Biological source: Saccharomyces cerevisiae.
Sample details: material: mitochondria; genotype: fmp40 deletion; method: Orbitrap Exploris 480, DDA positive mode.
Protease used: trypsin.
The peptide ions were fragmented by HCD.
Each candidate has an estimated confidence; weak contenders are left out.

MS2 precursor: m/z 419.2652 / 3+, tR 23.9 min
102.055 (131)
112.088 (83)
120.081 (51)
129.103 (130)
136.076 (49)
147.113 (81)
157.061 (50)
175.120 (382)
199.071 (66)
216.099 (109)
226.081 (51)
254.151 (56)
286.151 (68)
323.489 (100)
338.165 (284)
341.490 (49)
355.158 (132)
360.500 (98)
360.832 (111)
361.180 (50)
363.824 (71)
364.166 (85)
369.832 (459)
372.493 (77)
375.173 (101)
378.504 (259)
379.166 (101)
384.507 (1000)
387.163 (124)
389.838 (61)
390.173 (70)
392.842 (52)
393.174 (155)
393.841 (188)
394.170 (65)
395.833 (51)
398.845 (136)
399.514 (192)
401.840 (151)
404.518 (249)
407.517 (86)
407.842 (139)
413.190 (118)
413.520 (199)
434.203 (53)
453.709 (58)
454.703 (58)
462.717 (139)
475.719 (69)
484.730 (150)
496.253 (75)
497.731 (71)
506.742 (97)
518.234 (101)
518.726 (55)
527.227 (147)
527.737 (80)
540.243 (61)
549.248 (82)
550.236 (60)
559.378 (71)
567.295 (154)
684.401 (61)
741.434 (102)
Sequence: KQVGNVATVLVK, probability 60%
Fragment matches:
* 129.10 = y1-H2O
* 147.11 = y1
* 559.38 = y5
* 120.08 = b2-H2O++